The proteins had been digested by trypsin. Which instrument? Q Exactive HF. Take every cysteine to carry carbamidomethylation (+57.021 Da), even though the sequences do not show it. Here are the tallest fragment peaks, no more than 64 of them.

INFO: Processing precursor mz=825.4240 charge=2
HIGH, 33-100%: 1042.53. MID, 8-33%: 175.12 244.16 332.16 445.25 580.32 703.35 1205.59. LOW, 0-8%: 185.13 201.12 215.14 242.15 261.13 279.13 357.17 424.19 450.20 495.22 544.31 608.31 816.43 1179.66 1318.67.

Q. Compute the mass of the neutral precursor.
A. The expression (m/z − 1.00728) × 2 evaluates to 1648.833 Da.

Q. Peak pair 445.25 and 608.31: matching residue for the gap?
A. The gap equals 163.06 and corresponds to tyrosine (Y), which has a residue mass of 163.06.

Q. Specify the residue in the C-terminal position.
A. That is arginine (R).

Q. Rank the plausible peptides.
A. LAM[+15.9949]LYPEIPAMQTR
ID confidence: firm, 99%

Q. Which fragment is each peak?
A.
m/z 175.12: y(1)
m/z 703.35: y(6)
m/z 816.43: y(7)
m/z 1042.53: y(9)
m/z 1205.59: y(10)
m/z 1318.67: y(11)
m/z 185.13: b(2)
m/z 332.16: b(3)
m/z 445.25: b(4)
m/z 608.31: b(5)
m/z 544.31: b(5)-64
m/z 580.32: a(5)
m/z 261.13: int. M[+15.9949]L
m/z 424.19: int. M[+15.9949]LY
m/z 495.22: int. AM[+15.9949]LY

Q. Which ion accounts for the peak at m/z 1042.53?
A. m/z 1042.53 = y(9); the last 9 residues (PEIPAMQTR), charge 1+.

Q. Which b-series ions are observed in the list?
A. b2, b3, b4 and b5.

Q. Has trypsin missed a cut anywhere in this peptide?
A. The peptide contains none.